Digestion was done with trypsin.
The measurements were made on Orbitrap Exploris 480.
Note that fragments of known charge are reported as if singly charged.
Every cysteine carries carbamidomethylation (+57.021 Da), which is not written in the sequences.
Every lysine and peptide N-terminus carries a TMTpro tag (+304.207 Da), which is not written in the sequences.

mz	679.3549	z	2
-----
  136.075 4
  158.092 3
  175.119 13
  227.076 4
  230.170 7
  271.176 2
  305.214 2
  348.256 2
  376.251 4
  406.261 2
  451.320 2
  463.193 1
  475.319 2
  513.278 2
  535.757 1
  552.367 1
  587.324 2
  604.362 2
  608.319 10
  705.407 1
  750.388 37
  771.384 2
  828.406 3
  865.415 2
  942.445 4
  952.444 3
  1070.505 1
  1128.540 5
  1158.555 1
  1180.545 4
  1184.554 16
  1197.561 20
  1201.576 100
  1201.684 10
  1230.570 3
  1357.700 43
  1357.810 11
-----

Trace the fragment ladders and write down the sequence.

The precursor is at m/z 679.3549, its charge is 2+, and its neutral mass is 1356.695 Da.

y ions read from the C-terminal end; the starting point is water plus a proton (19.018):
y1 175.119: +156.101 = R
y? 587.324: +412.205 = a gap, left open
y? 750.388: +163.064 = Y
y? 865.415: +115.027 = D
y? 952.444: +87.029 = S
End of the y ladder to MH+: 405.26 = T with the terminal +304.21

b ions read from the N-terminal end; the starting point is a proton (1.007):
b1 406.261: +405.254 = T with the terminal +304.21
b3 608.319: +202.058 = possibly A + M, or D + S (order not shown)
b4 771.384: +163.065 = Y
b5 828.406: +57.022 = G
b6 942.445: +114.039 = N
b7 1070.505: +128.060 = Q
End of the b ladder to MH+ - H2O: 269.19 = possibly L/I + R (order not shown)

b 1070.505 plus y 175.119 differs from the neutral mass plus two protons by 113.09 = L/I

This spectrum was matched to TSDYGNQLR, which has a computed mass of 1356.696 Da. Caveat: nothing in these steps tells L from I.

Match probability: 99%
Peak assignments: 136.08 (immonium Y) | 158.09 (y(1)-NH3) | 175.12 (y(1)) | 271.18 (y(2)-NH3) | 305.21 (intact tag) | 406.26 (b(1)) | 463.19 (YGNQ internal) | 513.28 (y(4)-NH3) | 587.32 (y(5)) | 608.32 (b(3)) | 750.39 (y(6)) | 771.38 (b(4)) | 828.41 (b(5)) | 865.42 (y(7)) | 942.45 (b(6)) | 952.44 (y(8)) | 1070.51 (b(7)) | 1357.70 (precursor)